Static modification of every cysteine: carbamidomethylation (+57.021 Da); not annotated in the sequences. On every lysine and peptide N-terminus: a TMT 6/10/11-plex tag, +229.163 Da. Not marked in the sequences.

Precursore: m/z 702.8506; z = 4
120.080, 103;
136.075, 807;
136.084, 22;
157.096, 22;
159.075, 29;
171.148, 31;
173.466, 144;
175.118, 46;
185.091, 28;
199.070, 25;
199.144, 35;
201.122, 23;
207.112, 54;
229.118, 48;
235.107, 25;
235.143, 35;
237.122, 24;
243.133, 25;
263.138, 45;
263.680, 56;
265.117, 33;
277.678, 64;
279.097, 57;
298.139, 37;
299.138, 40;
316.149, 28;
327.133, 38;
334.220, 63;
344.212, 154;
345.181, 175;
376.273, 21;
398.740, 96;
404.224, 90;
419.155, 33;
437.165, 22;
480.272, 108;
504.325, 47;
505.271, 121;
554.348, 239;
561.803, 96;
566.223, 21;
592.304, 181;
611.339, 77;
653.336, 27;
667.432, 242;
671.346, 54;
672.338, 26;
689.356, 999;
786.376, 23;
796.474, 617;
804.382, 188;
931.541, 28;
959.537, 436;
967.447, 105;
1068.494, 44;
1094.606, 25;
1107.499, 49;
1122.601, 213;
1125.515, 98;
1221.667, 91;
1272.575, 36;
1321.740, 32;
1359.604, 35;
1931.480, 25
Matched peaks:
m/z 175.118: y1
m/z 404.224: y4
m/z 505.271: y5
m/z 592.304: y6
m/z 689.356: y7
m/z 345.181: y7^2+
m/z 804.382: y8
m/z 967.447: y9
m/z 1068.494: y10
m/z 1125.515: y11
m/z 1272.575: y12
m/z 1359.604: y13
m/z 344.212: b1
m/z 554.348: b3
m/z 667.432: b4
m/z 796.474: b5
m/z 959.537: b6
m/z 1122.601: b7
m/z 1221.667: b8
m/z 671.346: y7-H2O
m/z 786.376: y8-H2O
m/z 1107.499: y11-H2O
m/z 931.541: a6
m/z 1094.606: a7
m/z 157.096: int PS-CO
m/z 159.075: int GT
m/z 171.148: int VV-CO
m/z 185.091: int PS
m/z 199.144: int VV
m/z 201.122: int VE-CO
m/z 207.112: int SF-CO
m/z 229.118: int VE
m/z 235.107: int SF
m/z 235.143: int YV-CO
m/z 237.122: int TY-CO
m/z 243.133: int IE
m/z 263.138: int YV
m/z 265.117: int TY
m/z 279.097: int YD
m/z 298.139: int VES-H2O
m/z 299.138: int YY-CO
m/z 316.149: int VES
m/z 327.133: int YY
m/z 437.165: int GTYD
m/z 120.080: imm F
m/z 136.075: imm Y
Best candidate: NPLIEYYVVESFGTYDPSTGATR [99%]
Modified residues: only the fixed ones; Molecular formula: C125[13C]4H191N28[15N]O41; Theoretical neutral mass: 2807.3857 Da; Intensity explained: 86%; Bonds covered: 18 of 22; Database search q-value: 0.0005; From protein: Endo-1,4-beta-xylanase (CTHT_0042130, G0SAF9); Residues: 93-115; Protein's organism: Chaetomium thermophilum; Observed mass: 2807.373 Da; Residues whose order the peaks leave open: P2-L3, V9-E10, G20-T22

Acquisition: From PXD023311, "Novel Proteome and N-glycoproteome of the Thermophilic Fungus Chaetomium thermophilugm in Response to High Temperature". Source organism: Thermochaetoides thermophila. Recorded for this sample: strain: CGMCC 3.17990; material: mycelium; medium: CCM medium; time: 3 days growth; temperature: 30, 50 and 55 °C mixed in one TMT set; fraction: 5. The enzyme used for digestion was trypsin. Note that the data were acquired on Q Exactive Plus with HCD fragmentation.